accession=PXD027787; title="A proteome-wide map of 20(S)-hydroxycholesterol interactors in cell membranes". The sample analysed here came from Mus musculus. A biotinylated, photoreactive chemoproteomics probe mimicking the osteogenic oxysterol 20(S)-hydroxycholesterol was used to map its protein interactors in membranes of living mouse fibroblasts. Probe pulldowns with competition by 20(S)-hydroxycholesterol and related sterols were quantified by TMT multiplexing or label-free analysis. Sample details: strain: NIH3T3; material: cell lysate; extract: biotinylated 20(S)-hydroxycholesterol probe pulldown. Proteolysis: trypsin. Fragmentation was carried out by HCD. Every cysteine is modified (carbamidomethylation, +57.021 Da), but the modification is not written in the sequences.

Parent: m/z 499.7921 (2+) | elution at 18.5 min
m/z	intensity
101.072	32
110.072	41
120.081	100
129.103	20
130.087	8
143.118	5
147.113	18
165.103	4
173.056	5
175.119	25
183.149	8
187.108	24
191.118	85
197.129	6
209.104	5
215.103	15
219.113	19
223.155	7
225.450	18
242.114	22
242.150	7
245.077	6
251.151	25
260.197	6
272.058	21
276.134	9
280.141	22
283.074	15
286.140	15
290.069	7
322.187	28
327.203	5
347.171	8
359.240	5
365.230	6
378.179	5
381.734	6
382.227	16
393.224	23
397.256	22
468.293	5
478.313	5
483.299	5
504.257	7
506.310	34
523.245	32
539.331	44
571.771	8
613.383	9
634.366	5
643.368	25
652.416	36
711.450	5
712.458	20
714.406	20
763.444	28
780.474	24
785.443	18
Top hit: AFQIAAHLK 99%
Modified residues: none | Chemical formula: C47H75N13O11 | Theoretical neutral mass: 997.5709 Da | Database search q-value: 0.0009 | Protein: Isoform 2 of Inhibitor of nuclear factor kappa-B kinase-interacting protein (Ikbip, Q9DBZ1-2) | Residues: 109-117 | Measured neutral mass: 997.570 Da | Residues whose order the peaks leave open: A1-F2
Fragment annotation: y1 +K (147.113); y2 +L (260.197); y3 +H (397.256); y4 +A (468.293); y5 +A (539.331); y6 +I (652.416); y7 +Q (780.474); b2 +AF (219.113); b3 +Q (347.171); y1-H2O (129.103); y1-NH3 (130.087); y7-NH3 (763.444); y7-NH3²⁺ (382.227); a2 (191.118); internal AH (209.104); internal HL-CO (223.155); internal QI (242.150); internal HL (251.151); internal FQ (276.134); internal AAH (280.141); internal AHL (322.187); internal IAAH (393.224); immonium Q (101.072); immonium H (110.072); immonium F (120.081)